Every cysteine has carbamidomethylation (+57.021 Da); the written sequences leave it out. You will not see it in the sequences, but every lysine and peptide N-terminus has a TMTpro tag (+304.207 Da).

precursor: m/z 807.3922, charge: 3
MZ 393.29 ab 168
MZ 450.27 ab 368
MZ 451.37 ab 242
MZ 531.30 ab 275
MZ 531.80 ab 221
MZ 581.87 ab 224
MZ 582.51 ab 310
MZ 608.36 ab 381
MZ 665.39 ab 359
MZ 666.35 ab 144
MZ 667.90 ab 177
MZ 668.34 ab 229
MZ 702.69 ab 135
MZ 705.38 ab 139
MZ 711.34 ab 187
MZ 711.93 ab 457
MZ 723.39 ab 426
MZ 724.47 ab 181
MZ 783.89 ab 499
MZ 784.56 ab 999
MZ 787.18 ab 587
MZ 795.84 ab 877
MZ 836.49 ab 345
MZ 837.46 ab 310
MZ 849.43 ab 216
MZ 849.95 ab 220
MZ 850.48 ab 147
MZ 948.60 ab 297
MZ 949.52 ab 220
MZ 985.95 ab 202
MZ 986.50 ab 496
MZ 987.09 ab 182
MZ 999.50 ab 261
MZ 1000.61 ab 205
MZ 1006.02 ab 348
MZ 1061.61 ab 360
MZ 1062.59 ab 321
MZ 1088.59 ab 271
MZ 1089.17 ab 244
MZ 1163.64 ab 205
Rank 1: STGDPWLTDGSYLDGTGFAR
Probability correct: 90%
Chemical formula: C101[13C]7H159N25[15N]2O36
Monoisotopic mass: 2419.1617 Da
Precursor error: -2.8 ppm
Share of listed intensity explained: 45%
Backbone bonds with an ion: 11 of 19
From protein: Laminin subunit alpha-5 (LAMA5, O15230)
Fragment annotation:
- 393.29: y(3)+
- 450.27: y(4)+
- 531.30: b(7)++
- 581.87: b(8)++
- 608.36: y(6)+
- 665.39: b(4)+
- 666.35: b(4)+ isotope
- 667.90: b(10)++
- 705.38: y(7)-H2O+
- 711.34: b(11)++
- 723.39: y(7)+
- 724.47: y(7)+ isotope
- 783.89: b(12)-H2O++
- 836.49: y(8)+
- 849.43: b(13)++
- 948.60: b(6)+
- 949.52: b(6)+ isotope
- 985.95: b(16)++
- 999.50: y(9)+
- 1000.61: y(9)+ isotope
- 1061.61: b(7)+

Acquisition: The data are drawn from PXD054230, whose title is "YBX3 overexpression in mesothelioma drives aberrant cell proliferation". The sample derives from Homo sapiens. Conditions of this sample: material: cultured cells; extract: OOPS interface (RNA-bound proteins); mixed conditions: mesothelioma patient-derived cell lines 7T, 8T, 13T and healthy primary control cells. Digestion of the proteins employed trypsin. Instrument used: Orbitrap Fusion Lumos. Fragmentation used: CID. Fragment tolerance: 0.5 m/z.